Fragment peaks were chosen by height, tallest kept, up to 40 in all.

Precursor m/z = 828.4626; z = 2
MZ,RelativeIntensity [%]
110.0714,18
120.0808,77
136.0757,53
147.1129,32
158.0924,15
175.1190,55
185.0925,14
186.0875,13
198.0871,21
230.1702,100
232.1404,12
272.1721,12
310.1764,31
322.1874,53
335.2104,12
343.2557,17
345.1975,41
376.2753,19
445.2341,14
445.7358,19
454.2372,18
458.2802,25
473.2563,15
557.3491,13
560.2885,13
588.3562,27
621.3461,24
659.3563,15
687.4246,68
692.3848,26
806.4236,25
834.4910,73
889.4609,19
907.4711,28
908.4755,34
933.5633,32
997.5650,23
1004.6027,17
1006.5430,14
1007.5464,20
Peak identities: y1 175.1190; y9 997.5650; b2 473.2563; b3 560.2885; b4 659.3563; y1-NH3 158.0924; intact tag 230.1702
Proposed sequence: [TMT6plex]-NESVPEVEALLAR
Estimated probability: 90%
Alternatives: -
Modified residues: a TMT 6/10/11-plex tag on the N-terminus; Chemical formula: C69[13C]4H123N18[15N]O24; Theoretical neutral mass: 1654.9093 Da; Error: +0.8 ppm; Bonds covered: 4 of 12; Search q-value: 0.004; Taxon: Homo sapiens; Observed mass: 1654.911 Da

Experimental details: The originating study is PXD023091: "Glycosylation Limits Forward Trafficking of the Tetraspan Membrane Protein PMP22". Sampled organism(s): Homo sapiens. The sample: strain: HEK293; material: cell lysate; treatment: anti-myc co-immunoprecipitation (PMP22 bait); extract: anti-myc immunoprecipitate; method: TMT 6-plex, MudPIT LC-MS/MS. The sample was digested using trypsin. Which fragmentation method? HCD.